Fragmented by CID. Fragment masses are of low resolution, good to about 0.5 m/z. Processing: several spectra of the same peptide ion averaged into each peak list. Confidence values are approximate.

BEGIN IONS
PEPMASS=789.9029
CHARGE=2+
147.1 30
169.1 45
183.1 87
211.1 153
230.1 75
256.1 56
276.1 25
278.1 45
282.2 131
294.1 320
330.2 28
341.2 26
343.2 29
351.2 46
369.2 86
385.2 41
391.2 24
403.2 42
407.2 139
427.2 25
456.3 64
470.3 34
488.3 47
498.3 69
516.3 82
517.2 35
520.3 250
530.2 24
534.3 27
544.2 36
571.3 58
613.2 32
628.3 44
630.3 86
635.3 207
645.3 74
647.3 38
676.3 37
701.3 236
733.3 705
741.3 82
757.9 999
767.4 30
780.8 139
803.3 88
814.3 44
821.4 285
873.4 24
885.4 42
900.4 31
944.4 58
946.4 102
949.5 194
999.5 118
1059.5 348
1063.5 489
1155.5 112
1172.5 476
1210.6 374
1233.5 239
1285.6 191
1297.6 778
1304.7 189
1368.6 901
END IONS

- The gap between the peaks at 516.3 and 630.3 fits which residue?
  The interval measures 114.0 and matches asparagine (N), residue mass 114.0.

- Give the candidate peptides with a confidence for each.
    LPASFNQWDLIM[Oxidation]K [secure, 99%]

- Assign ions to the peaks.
  * 147.1 = y1 +K
* 294.1 = y2 +M[Oxidation]
* 407.2 = y3 +I
* 520.3 = y4 +L
* 635.3 = y5 +D
* 821.4 = y6 +W
* 949.5 = y7 +Q
* 1063.5 = y8 +N
* 1210.6 = y9 +F
* 1297.6 = y10 +S
* 1368.6 = y11 +A
* 733.3 = y12^2 +P
* 211.1 = b2 +LP
* 282.2 = b3 +A
* 369.2 = b4 +S
* 516.3 = b5 +F
* 630.3 = b6 +N
* 944.4 = b8 +QW
* 1059.5 = b9 +D
* 1172.5 = b10 +L
* 1285.6 = b11 +I
* 276.1 = y2-H2O
* 803.3 = y6-H2O
* 351.2 = b4-H2O
* 498.3 = b5-H2O
* 613.2 = b6-NH3
* 741.3 = b7-NH3
* 1155.5 = b10-NH3
* 183.1 = a2
* 341.2 = a4
* 488.3 = a5
* 780.8 = precursor-H2O^2
* 517.2 = b5 M+1

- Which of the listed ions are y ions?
  y1, y2, y3, y4, y5, y6, y7, y8, y9, y10, y11 and y12.

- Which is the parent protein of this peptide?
  NXPE family member 4 (Nxpe4, Q5XI89), residues 38 to 50.